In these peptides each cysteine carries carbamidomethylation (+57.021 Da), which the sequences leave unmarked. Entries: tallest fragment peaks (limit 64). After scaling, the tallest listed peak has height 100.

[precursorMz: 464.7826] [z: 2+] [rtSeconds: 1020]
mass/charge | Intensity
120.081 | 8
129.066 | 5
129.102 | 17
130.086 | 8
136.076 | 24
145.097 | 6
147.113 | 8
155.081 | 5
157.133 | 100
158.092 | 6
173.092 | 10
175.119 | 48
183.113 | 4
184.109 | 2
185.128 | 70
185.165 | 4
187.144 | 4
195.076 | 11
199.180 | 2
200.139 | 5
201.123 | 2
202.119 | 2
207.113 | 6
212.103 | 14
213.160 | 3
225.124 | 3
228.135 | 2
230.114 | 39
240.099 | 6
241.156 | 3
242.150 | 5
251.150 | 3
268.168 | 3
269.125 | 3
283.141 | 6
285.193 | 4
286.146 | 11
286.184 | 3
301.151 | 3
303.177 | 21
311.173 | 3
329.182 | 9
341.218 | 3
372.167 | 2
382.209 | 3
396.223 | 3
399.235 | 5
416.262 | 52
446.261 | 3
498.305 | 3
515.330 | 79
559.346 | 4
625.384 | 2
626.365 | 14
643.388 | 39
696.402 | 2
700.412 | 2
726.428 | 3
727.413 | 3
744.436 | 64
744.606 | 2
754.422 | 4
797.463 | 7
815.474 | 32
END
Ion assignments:
  145.097 int(AT-CO)
  155.081 int(AT-H2O)
  157.133 a(2)+
  158.092 y(1)-NH3+
  173.092 int(AT)
  175.119 y(1)+
  185.128 b(2)+
  185.165 int(VI-CO)
  200.139 int(QV-CO)
  202.119 int(TQ-CO)
  212.103 int(TQ-H2O)
  213.160 int(VI)
  228.135 int(QV)
  230.114 int(TQ)
  242.150 int(IQ)
  268.168 b(3)-H2O+
  283.141 int(ATQ-H2O)
  301.151 int(ATQ)
  303.177 y(2)+
  311.173 int(TQV-H2O)
  329.182 int(TQV)
  341.218 int(QVI)
  396.223 b(4)-H2O+
  399.235 y(3)-NH3+
  416.262 y(3)+
  498.305 y(4)-NH3+
  515.330 y(4)+
  626.365 y(5)-NH3+
  643.388 y(5)+
  726.428 y(6)-H2O+
  727.413 y(6)-NH3+
  744.436 y(6)+
  797.463 y(7)-H2O+
  815.474 y(7)+
Sequence: LATQVIQR (99%)
Intensity explained: 81%; Bond coverage: 7 of 7; Order not shown by the fragments: none

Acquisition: Peptides were produced with trypsin as the protease. Mass spectrometer Q Exactive HF, fragmentation HCD.